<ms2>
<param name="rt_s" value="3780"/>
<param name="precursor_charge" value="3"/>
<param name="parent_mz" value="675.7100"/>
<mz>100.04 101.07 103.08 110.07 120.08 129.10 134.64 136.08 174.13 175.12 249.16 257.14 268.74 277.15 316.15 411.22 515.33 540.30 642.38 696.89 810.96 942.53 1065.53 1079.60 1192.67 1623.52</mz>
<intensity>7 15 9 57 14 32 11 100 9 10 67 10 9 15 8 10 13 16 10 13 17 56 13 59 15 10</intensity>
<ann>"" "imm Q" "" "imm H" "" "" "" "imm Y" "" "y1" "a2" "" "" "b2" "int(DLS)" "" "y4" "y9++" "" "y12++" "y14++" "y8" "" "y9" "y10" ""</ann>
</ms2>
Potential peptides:
1. LYQDLSLLHANELLLNR - 0.99
Bond coverage: 8 of 16 | From protein: Amino acid transporter heavy chain SLC3A1 (SLC3A1, Q07837) | Protein positions: 551-567 | Taxon: Homo sapiens | Observed mass: 2024.108 Da

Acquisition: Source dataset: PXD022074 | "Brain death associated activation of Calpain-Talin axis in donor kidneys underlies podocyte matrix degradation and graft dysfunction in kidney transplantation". Organism: Homo sapiens. Sample details: run type: fraction series; material: kidney cortex biopsy, pooled; fraction: gel slice 09. The sample was digested using trypsin. Which instrument? Q Exactive HF.